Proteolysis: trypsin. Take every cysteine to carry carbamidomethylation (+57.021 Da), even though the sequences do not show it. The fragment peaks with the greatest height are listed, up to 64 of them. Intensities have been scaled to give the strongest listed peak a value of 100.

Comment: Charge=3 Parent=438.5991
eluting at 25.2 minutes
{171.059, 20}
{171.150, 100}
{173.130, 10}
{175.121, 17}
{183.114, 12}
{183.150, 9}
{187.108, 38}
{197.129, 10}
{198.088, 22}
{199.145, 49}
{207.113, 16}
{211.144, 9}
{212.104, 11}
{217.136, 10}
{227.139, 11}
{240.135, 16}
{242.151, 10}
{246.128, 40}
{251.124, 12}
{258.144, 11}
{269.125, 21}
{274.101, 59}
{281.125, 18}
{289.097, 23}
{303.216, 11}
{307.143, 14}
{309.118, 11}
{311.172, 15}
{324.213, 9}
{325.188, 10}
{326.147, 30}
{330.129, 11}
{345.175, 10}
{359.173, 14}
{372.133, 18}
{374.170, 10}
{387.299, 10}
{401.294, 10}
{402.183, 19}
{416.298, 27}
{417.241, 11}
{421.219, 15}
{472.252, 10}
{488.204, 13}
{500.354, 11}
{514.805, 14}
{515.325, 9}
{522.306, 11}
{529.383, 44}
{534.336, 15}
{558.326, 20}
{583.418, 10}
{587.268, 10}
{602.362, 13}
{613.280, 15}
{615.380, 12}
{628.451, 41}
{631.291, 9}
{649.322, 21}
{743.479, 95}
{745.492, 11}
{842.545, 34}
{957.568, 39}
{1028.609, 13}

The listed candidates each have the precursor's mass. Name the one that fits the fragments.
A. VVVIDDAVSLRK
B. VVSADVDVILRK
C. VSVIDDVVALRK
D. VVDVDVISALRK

The answer is B. Ion matches (b and y): 4 for A, 11 for B, 5 for C and 4 for D.

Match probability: 99%
Identified fragments: a2 = 171.150, b2 = 199.145, int(VSA-H2O) = 240.135, int(VSA) = 258.144, int(SAD) = 274.101, y2 = 303.216, int(DVD) = 330.129, y3 = 416.298, y9^2 = 514.805, y4 = 529.383, y10^2 = 558.326, y5 = 628.451, y6 = 743.479, y7 = 842.545, y8 = 957.568, y9 = 1028.609